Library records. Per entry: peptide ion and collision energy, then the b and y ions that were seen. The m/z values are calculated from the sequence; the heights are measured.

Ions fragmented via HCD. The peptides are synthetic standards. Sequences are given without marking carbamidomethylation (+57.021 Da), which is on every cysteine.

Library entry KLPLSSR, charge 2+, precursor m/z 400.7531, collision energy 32
559.320[999] <y5>;
280.164[230] <y5++>;
175.119[185] <y1>;
462.267[112] <y4>;
672.404[106] <y6>;
349.183[95] <y3>;
242.186[62] <b2>;
262.151[16] <y2>

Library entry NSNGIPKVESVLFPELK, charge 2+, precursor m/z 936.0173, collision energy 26
1385.804[999] <y12>;
486.292[457] <y4>;
373.147[316] <b4>;
693.406[264] <y12++>;
486.231[176] <b5>;
633.361[149] <y5>;
260.197[133] <y2>;
1061.588[75] <y9>;
1238.674[75] <b12>;
1160.656[68] <y10>;
746.445[62] <y6>;
810.447[62] <b8>;
835.480[59] <y15++>;
1611.838[59] <b15>;
932.545[50] <y8>;
939.489[34] <b9>;
147.113[33] <y1>;
806.422[32] <b15++>;
878.996[32] <y16++>;
862.965[27] <b16++>;
619.841[23] <b12++>;
202.082[23] <b2>;
711.378[17] <b7>;
316.125[16] <b3>

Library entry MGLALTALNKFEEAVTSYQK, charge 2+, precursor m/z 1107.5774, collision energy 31
626.314[999] <y5>;
373.190[910] <b4>;
302.153[869] <b3>;
525.267[625] <y4>;
1201.573[533] <y10>;
1443.711[510] <y12>;
275.171[450] <y2>;
438.235[429] <y3>;
1728.880[399] <y15>;
658.359[376] <b7>;
1556.796[363] <y13>;
725.383[356] <y6>;
796.420[328] <y7>;
1627.833[294] <y14>;
1054.505[287] <y9>;
486.274[277] <b5>;
925.463[252] <y8>;
189.069[243] <b2>;
1329.668[229] <y11>;
745.390[225] <b14++>;
1160.650[197] <b11>;
864.944[188] <y15++>;
587.322[185] <b6>;
771.443[184] <b8>;
1588.840[178] <b15>;
921.486[172] <y16++>;
147.113[164] <y1>;
957.004[147] <y17++>;
1418.735[140] <b13>;
1289.692[128] <b12>;
1489.772[126] <b14>;
1013.581[123] <b10>;
709.871[118] <b13++>;
814.420[110] <y14++>;
1841.964[101] <y16>;
885.486[71] <b9>;
845.448[69] <b16++>;
794.924[66] <b15++>;
1042.057[55] <y19++>;
1689.888[46] <b16>;
1939.983[42] <b18>;
722.359[28] <y12++>

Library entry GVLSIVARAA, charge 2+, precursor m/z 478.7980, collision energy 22
487.299[999] <y5>;
687.415[748] <y7>;
400.753[429] <y8++>;
600.383[408] <y6>;
388.230[350] <y4>;
270.181[321] <b3>;
357.213[218] <b4>;
800.499[212] <y8>;
157.097[200] <b2>;
470.297[166] <b5>;
398.756[107] <b8++>;
317.193[107] <y3>;
161.092[71] <y2>;
796.504[67] <b8>;
300.695[66] <y6++>;
434.274[37] <b9++>;
569.366[35] <b6>;
640.403[28] <b7>;
344.211[24] <y7++>;
867.541[14] <b9>;
450.287[4] <y9++>

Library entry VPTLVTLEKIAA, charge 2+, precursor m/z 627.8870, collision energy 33
411.260[999] <b4>;
578.353[659] <y11++>;
745.445[639] <y7>;
197.128[589] <b2>;
298.176[477] <b3>;
510.329[414] <b5>;
844.514[402] <y8>;
161.092[358] <y2>;
853.503[312] <b8>;
402.271[268] <y4>;
531.314[247] <y5>;
1058.646[241] <y10>;
957.598[219] <y9>;
644.398[194] <y6>;
981.598[175] <b9>;
547.845[148] <b10++>;
583.363[124] <b11++>;
611.376[121] <b6>;
274.176[113] <y3>;
724.460[104] <b7>;
1094.682[100] <b10>;
1155.698[69] <y11>;
491.303[61] <b9++>;
422.761[18] <y8++>;
529.826[15] <y10++>

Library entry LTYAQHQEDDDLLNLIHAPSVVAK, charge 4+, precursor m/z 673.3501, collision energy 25
826.087[999] <y22+++>;
859.770[341] <y23+++>;
771.733[190] <y21+++>;
215.139[156] <b2>;
808.468[56] <y8>;
631.385[52] <y12++>;
705.367[50] <y19+++>;
673.997[47] <b17+++>;
687.927[39] <y13++>;
574.843[38] <y11++>;
748.054[36] <y20+++>;
802.954[32] <y15++>;
600.372[31] <y6>;
404.737[27] <y8++>;
924.989[24] <y17++>;
671.409[23] <y7>;
658.773[22] <b11++>;
715.315[12] <b12++>;
989.018[12] <y18++>;
745.440[10] <y14++>;
828.879[9] <b14++>;
543.746[7] <b9++>;
218.150[6] <y2>;
461.279[6] <y9++>;
147.113[6] <y1>

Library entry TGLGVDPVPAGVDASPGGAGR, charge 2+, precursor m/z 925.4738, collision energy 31
1111.549[999] <y13>;
1307.670[539] <y15>;
556.278[203] <y13++>;
672.342[201] <y8>;
1422.697[161] <y16>;
543.277[133] <b6>;
514.273[124] <y6>;
739.398[120] <b8>;
329.182[115] <b4>;
943.459[111] <y11>;
787.369[86] <y9>;
428.250[80] <b5>;
1014.496[67] <y12>;
272.160[67] <b3>;
601.305[50] <y7>;
640.330[46] <b7>;
1210.617[39] <y14>;
175.119[23] <y1>;
654.339[23] <y15++>;
159.076[23] <b2>;
886.438[20] <y10>;
907.488[20] <b10>;
1578.787[15] <y18>;
417.220[14] <y5>;
232.140[13] <y2>;
1521.766[11] <y17>;
605.812[8] <y14++>;
360.199[7] <y4>

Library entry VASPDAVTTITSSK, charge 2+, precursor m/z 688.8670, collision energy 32
560.298[999] <y11++>;
737.404[884] <y7>;
171.113[542] <b2>;
1119.589[458] <y11>;
907.509[414] <y9>;
836.472[413] <y8>;
1022.536[372] <y10>;
603.814[303] <y12++>;
422.225[256] <y4>;
636.356[222] <y6>;
258.145[217] <b3>;
1206.621[184] <y12>;
321.177[131] <y3>;
355.198[124] <b4>;
470.225[122] <b5>;
535.309[116] <y5>;
234.145[82] <y2>;
1277.658[72] <y13>;
147.113[47] <y1>;
541.262[41] <b6>;
842.425[24] <b9>;
640.330[16] <b7>;
418.740[4] <y8++>

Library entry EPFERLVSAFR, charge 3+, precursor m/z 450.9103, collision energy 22
480.257[999] <y4>;
562.814[358] <y9++>;
489.280[228] <y8++>;
424.759[172] <y7++>;
579.325[140] <y5>;
393.224[93] <y3>;
240.632[65] <y4++>;
322.187[64] <y2>;
290.166[23] <y5++>;
611.341[18] <y10++>;
175.119[14] <y1>;
692.409[10] <y6>;
197.116[7] <y3++>;
227.103[4] <b2>;
346.708[2] <y6++>

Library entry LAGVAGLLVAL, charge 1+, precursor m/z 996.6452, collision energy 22
865.551[999] <b10>;
794.513[541] <b9>;
695.445[362] <b8>;
582.361[235] <b7>;
469.277[61] <b6>;
656.434[31] <y7>;
412.255[25] <b5>;
585.397[21] <y6>;
812.524[21] <y9>;
341.218[15] <b4>;
883.561[8] <y10>;
528.376[8] <y5>